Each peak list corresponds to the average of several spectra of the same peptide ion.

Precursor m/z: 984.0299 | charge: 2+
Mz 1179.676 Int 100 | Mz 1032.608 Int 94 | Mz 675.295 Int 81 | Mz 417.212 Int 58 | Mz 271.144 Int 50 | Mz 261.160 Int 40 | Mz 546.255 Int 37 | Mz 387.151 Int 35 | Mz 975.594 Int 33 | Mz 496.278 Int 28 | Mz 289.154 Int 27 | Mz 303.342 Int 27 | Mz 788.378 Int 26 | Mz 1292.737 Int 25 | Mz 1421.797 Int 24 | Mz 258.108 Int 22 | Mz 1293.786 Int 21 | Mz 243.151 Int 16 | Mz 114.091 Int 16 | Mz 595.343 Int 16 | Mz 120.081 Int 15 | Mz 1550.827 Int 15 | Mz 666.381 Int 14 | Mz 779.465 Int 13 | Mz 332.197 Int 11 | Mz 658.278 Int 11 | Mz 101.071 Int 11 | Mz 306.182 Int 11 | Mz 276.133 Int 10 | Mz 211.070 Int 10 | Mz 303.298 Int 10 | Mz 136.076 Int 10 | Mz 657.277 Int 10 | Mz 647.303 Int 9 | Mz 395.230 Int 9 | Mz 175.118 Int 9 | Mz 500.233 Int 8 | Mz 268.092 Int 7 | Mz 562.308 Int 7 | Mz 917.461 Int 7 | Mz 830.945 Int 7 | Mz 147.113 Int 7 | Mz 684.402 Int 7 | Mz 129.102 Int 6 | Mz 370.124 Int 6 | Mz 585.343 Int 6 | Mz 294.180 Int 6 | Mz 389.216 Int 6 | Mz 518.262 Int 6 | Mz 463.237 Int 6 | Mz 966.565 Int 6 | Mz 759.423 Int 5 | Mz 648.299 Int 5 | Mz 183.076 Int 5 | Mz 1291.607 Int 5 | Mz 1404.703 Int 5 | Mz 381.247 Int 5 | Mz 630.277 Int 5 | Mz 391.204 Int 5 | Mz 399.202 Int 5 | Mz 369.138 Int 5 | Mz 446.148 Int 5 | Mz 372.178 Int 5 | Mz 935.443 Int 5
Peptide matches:
1. [Acetyl]-VFQEEIFGPVLAVTTFK (secure, 99%)
Theoretical neutral mass: 1966.0452 Da | Cleavages seen: 14 of 16 | Species: Escherichia coli | Order not shown by the fragments: V1-F2, P9-V10
Labelled peaks: 1179.676 y11; 1032.608 y10; 675.295 b5; 417.212 b3; 271.144 b2-H2O; 261.160 a2; 546.255 b4; 387.151 int. QEE; 975.594 y9; 496.278 y4; 289.154 b2; 788.378 b6; 1421.797 y13; 258.108 int. QE; 114.091 a1; 595.343 y5; 120.081 imm F; 1550.827 y14; 666.381 y6; 779.465 y7; 658.278 b5-NH3; 101.071 imm Q; 276.133 int. FQ; 657.277 b5-H2O; 647.303 a5; 395.230 y3; 500.233 int. QEEI; 830.945 y15-H2O++; 147.113 y1; 129.102 y1-H2O; 294.180 y2; 389.216 a3; 518.262 a4; 648.299 a5 M+1; 381.247 int. PVLA; 399.202 b3-H2O; 369.138 int. QEE-H2O; 372.178 int. EEI; 935.443 b7

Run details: The sample is from Escherichia coli. Fragment ions were generated by HCD.